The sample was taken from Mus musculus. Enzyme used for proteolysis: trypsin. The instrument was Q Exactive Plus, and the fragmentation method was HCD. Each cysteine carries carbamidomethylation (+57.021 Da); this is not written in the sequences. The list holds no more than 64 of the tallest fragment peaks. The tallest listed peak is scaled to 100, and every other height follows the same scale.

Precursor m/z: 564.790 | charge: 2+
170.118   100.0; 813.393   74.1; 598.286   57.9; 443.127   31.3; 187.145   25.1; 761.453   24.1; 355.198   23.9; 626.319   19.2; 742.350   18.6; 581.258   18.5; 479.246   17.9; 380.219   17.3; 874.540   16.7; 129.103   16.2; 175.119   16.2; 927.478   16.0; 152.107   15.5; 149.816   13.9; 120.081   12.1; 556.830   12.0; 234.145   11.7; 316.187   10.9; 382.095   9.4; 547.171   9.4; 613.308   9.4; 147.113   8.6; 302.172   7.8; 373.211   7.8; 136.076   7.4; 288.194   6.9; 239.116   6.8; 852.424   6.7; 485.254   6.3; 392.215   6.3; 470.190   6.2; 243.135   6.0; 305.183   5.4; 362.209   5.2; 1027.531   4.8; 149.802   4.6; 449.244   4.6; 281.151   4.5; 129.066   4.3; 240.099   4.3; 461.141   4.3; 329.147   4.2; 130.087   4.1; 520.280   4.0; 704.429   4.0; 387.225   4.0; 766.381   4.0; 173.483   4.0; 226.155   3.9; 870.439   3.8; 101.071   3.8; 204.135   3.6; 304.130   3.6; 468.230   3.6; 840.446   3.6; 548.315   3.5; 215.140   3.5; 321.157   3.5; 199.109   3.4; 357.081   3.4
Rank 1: TK(hib)AEQFYR
Reliability: 90%
Formula: C51H77N13O16 | Matched intensity: 26% | Species: Mus musculus | Neutral mass: 1127.565 Da
Interpreted peaks:
101.071	immonium Q
120.081	immonium F
136.076	immonium Y
175.119	y1
288.194	a2
316.187	b2
321.157	y2-17
329.147	internal AEQ
387.225	b3
468.230	y3-17
485.254	y3
613.308	y4
626.319	b5-18
742.350	y5
813.393	y6
1027.531	y7